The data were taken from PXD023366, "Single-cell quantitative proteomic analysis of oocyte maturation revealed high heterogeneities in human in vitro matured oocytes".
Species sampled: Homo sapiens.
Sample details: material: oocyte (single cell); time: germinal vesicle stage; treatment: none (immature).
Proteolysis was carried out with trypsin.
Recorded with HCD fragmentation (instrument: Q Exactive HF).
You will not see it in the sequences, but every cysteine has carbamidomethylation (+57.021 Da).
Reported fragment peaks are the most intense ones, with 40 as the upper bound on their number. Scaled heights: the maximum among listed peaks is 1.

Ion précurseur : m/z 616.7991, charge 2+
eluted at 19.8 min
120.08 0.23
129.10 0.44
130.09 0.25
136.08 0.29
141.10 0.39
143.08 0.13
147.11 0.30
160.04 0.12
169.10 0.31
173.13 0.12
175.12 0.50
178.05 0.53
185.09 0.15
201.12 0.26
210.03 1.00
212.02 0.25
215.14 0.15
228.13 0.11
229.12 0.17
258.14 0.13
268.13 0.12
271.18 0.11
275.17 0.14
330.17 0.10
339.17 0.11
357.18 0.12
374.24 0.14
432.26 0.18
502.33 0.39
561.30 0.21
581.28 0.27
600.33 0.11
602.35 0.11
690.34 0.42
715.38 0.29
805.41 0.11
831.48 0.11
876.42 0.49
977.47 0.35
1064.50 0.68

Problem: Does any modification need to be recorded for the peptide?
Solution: No.

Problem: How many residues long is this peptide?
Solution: A total of 11 residues.

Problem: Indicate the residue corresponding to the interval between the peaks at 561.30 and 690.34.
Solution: Gap of 129.04 observed, consistent with residue mass 129.04 for glutamate (E).

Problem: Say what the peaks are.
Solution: {"175.12": "y1 +R", "432.26": "y4 +SGL", "561.30": "y5 +E", "690.34": "y6 +E", "876.42": "y7 +W", "977.47": "y8 +T", "1064.50": "y9 +S", "581.28": "y10++ +P", "169.10": "b2 +AP", "357.18": "b4 +ST", "271.18": "y2-NH3", "339.17": "b4-H2O", "141.10": "a2", "228.13": "a3", "185.09": "internal PS", "258.14": "internal SGL"}

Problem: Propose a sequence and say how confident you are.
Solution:
- APSTWEESGLR (0.99)

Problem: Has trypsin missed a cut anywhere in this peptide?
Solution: No missed sites.

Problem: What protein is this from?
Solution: rRNA methyltransferase 3, mitochondrial (MRM3, Q9HC36), residues 83 to 93.

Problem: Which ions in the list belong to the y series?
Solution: y1, y4, y5, y6, y7, y8, y9 and y10.

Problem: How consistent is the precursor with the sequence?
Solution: Taking 616.7989 as the calculated m/z, the error equals +0.3 ppm.